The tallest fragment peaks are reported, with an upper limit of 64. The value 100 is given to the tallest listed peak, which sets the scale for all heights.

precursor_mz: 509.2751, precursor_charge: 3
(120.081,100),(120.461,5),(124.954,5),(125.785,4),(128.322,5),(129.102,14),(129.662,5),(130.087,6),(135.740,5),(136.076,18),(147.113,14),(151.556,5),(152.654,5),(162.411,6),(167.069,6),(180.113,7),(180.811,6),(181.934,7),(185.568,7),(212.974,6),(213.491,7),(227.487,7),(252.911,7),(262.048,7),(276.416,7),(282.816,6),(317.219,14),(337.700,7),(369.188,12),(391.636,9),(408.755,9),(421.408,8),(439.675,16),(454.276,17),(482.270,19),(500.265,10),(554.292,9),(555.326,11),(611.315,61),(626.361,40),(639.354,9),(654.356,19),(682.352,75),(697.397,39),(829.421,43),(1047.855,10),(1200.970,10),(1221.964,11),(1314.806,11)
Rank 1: RPDLEAFAATHGIK
Posterior probability: 99%
Modified residues: none
Chemical formula: C68H108N20O20
Calculated monoisotopic mass: 1524.8049 Da
Share of listed intensity explained: 65%
Cleavages seen: 10 of 13
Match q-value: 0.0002
Organism: Candidatus Thiodictyon
Observed mass: 1524.803 Da
Order not fixed by the main ion series: R1-D3, G12-I13
Assignments:
120.081 → imm F
129.102 → y1-H2O
130.087 → y1-NH3
147.113 → y1
317.219 → y3
369.188 → b3
454.276 → y4
482.270 → b4
555.326 → y5
611.315 → b5
626.361 → y6
654.356 → a6
682.352 → b6
697.397 → y7
829.421 → b7

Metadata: Biological source: Candidatus Thiodictyon syntrophicum str. Cad16. Recorded for this sample: strain: Cad16T; genome: GCA_002813775.1; material: cells from in situ dialysis bag culture; medium: autotrophic Pfennig's medium II; setting: Lake Cadagno chemocline, in situ. The digest was prepared with trypsin. The spectra come from Q Exactive, and fragmentation was by HCD.